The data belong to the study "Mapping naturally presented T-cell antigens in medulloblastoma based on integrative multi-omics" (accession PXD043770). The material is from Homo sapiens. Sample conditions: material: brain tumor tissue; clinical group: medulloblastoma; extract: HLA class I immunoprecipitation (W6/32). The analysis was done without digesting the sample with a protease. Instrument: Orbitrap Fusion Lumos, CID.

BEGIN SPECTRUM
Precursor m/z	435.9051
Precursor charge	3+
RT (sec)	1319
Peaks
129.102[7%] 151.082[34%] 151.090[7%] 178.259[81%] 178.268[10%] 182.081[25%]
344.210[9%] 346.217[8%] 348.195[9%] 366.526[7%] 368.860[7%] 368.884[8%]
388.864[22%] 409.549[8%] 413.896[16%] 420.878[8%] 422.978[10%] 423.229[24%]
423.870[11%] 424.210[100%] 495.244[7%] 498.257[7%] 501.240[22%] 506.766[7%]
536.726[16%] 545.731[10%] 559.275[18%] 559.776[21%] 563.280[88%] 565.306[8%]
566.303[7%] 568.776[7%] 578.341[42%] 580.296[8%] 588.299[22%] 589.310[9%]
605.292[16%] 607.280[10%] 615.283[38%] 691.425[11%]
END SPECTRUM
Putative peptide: RTNENIQRFK, probability 99%
Chemical formula: C55H92N20O17
Monoisotopic mass: 1304.6949 Da
Precursor mass error: -1.1 ppm
Bond coverage: 5 of 9
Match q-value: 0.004
From protein: Ras GTPase-activating protein 1 (RASA1, P20936)
Taxon: Homo sapiens
Observed mass: 1304.693 Da
Order taken from the database: R1-E4, Q7-R8
Fragment matches: {"578.341": "y4", "691.425": "y5", "346.217": "y5(2+)", "501.240": "b4", "615.283": "b5", "506.766": "b8(2+)", "580.296": "b9(2+)", "129.102": "y1-H2O", "566.303": "y9-H2O(2+)", "498.257": "b8-NH3(2+)"}